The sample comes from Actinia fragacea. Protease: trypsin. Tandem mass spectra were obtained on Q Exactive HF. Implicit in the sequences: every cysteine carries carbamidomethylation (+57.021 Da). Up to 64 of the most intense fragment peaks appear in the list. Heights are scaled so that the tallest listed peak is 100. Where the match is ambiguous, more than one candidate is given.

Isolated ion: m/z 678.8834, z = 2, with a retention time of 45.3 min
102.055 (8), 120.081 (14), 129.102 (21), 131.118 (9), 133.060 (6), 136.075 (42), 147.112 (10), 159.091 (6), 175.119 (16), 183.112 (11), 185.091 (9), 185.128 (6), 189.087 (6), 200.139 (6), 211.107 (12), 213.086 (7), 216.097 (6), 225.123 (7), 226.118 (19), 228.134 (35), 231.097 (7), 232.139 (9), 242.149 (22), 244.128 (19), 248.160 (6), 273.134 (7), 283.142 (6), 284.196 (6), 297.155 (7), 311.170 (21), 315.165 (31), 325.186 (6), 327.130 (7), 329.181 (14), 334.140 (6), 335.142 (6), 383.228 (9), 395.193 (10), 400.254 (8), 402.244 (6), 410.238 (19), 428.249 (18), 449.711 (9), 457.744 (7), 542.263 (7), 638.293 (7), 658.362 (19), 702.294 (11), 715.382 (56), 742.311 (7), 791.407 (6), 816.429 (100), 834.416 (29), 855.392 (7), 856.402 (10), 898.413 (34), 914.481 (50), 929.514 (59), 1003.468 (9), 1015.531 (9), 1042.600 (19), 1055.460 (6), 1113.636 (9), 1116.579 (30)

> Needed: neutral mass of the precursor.
1355.752 Da, calculated as (m/z − 1.00728) × 2.

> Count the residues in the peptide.
Residue count: 15.

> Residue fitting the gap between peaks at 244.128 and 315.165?
The spacing of 71.037 matches alanine (A), whose residue mass is 71.037.

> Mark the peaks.
m/z 175.119: y1
m/z 185.128: int. AL
m/z 216.097: int. TGG
m/z 226.118: b3-H2O
m/z 228.134: int. GIG
m/z 232.139: y2
m/z 244.128: b3
m/z 284.196: int. VAL
m/z 297.155: b4-H2O
m/z 315.165: b4
m/z 329.181: int. ITGG
m/z 400.254: a5
m/z 402.244: y4
m/z 410.238: b5-H2O
m/z 428.249: b5
m/z 658.362: y7
m/z 715.382: y8
m/z 816.429: y9
m/z 929.514: y10
m/z 1042.600: y11
m/z 1113.636: y12

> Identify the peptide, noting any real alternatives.
GSVALITGGAQGIGR
Conf.: almost certain, 99%

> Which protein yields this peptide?
15-hydroxyprostaglandin dehydrogenase [NAD(+)] (LOC116289812, A0A6P8HBU8, Actinia tenebrosa), residues 5 to 19.

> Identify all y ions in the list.
y1, y2, y4, y7, y8, y9, y10, y11 and y12.

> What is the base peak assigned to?
The ion observed at m/z 816.429 is y9. It represents the last 9 residues (TGGAQGIGR), charge 1+.